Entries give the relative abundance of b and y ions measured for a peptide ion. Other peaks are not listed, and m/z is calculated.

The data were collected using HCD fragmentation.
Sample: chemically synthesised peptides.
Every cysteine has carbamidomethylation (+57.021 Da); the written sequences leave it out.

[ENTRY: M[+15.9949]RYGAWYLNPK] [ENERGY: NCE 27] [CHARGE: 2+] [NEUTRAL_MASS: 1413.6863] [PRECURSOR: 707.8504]
m/z	I(rel)	ion
147.113	0.08	y1
244.166	1.00	y2
304.144	0.02	b2
358.208	0.19	y3
391.176	0.02	b6^2+
471.293	0.05	y4
472.708	0.07	b7^2+
529.250	0.04	b8^2+
586.271	0.03	b9^2+
595.266	0.03	b5
634.356	0.04	y5
634.798	0.01	b10^2+
781.345	0.12	b6
820.435	0.02	y6
944.408	0.16	b7
948.494	0.02	y8
1057.492	0.25	b8
1111.557	0.05	y9
1171.535	0.55	b9
END

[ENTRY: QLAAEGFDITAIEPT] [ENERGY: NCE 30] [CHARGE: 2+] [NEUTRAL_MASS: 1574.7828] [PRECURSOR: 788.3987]
m/z	I(rel)	ion
120.066	0.10	y1
217.118	1.00	y2
242.150	0.04	b2
313.187	0.03	b3
346.161	0.04	y3
384.224	0.01	b4
459.245	0.01	y4
513.267	0.03	b5
570.288	0.02	b6
717.357	0.03	b7
832.384	0.06	b8
945.468	0.04	b9
1046.515	0.02	b10
1117.552	0.04	b11
1230.636	0.02	b12
1359.679	0.01	b13
END

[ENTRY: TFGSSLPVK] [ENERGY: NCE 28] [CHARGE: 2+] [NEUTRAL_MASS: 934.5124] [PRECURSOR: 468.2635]
m/z	I(rel)	ion
147.113	0.04	y1
246.181	0.01	y2
249.123	0.21	b2
306.145	0.03	b3
343.234	0.24	y3
393.177	0.01	b4
417.740	0.06	y8^2+
456.318	0.02	y4
543.350	0.04	y5
593.293	0.01	b6
630.382	0.07	y6
687.404	1.00	y7
690.346	0.01	b7
789.414	0.01	b8
834.472	0.06	y8
END

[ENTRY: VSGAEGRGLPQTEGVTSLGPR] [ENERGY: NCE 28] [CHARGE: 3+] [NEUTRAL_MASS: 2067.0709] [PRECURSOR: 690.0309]
m/z	I(rel)	ion
175.119	0.03	y1
187.108	0.40	b2
244.129	0.07	b3
272.172	0.04	y2
315.166	0.10	b4
315.682	0.03	y6^2+
329.193	0.24	y3
414.222	0.06	b9^2+
442.277	0.12	y4
444.209	0.04	b5
458.248	0.02	y9^2+
462.749	0.07	b10^2+
508.772	0.05	y10^2+
526.778	0.16	b11^2+
529.309	0.25	y5
577.302	0.14	b12^2+
621.328	0.79	y12^2+
630.357	0.76	y6
641.823	0.09	b13^2+
657.331	0.04	b7
670.334	0.22	b14^2+
706.381	0.04	y14^2+
714.353	0.04	b8
719.868	0.07	b15^2+
729.425	0.17	y7
770.392	0.05	b16^2+
786.447	0.89	y8
812.942	0.24	y16^2+
827.437	1.00	b9
877.463	0.30	y17^2+
912.982	0.13	y18^2+
915.489	0.33	y9
941.492	0.92	y19^2+
985.008	0.69	y20^2+
1016.537	0.40	y10
1052.548	0.14	b11
1144.596	0.06	y11
1153.596	0.06	b12
1241.648	0.09	y12
1339.660	0.04	b14
END

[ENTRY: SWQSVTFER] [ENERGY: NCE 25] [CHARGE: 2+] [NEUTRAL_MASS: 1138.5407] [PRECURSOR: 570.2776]
m/z	I(rel)	ion
175.119	0.03	y1
274.119	0.67	b2
304.162	0.04	y2
402.177	0.16	b3
433.722	0.17	y7^2+
451.230	0.11	y3
489.209	0.06	b4
526.762	0.06	y8^2+
552.278	0.41	y4
588.278	0.02	b5
651.346	0.16	y5
689.325	0.01	b6
738.378	0.78	y6
866.437	1.00	y7
END

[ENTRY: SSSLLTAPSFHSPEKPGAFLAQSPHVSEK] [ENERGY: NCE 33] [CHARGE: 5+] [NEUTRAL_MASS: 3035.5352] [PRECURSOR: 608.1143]
m/z	I(rel)	ion
147.113	0.67	y1
175.071	0.88	b2
262.103	0.46	b3
300.161	0.15	y5^2+
348.687	0.38	y6^2+
363.187	0.67	y3
375.187	0.35	b4
392.203	0.28	y7^2+
456.233	0.21	y8^2+
462.256	0.35	y4
488.271	0.15	b5
489.925	0.59	y14^3+
491.751	0.17	y9^2+
532.623	0.08	y15^3+
548.293	0.18	y10^2+
589.319	0.12	b6
599.315	0.64	y5
607.988	0.33	y17^3+
621.828	0.10	y11^2+
636.999	0.09	y18^3+
657.346	0.10	y12^2+
682.685	0.19	y19^3+
685.857	0.12	y13^2+
696.367	0.84	y6
731.708	0.10	y20^3+
734.383	0.76	y14^2+
760.718	0.11	y21^3+
783.400	0.59	y7
785.399	0.16	b15^2+
793.069	1.00	y22^3+
798.431	0.28	y15^2+
816.748	0.25	y23^3+
850.431	0.26	y24^3+
911.458	0.59	y8
911.478	0.59	y17^2+
954.994	0.24	y18^2+
982.495	0.56	y9
1023.524	0.14	y19^2+
1095.579	0.21	y10
1467.759	0.11	y14
END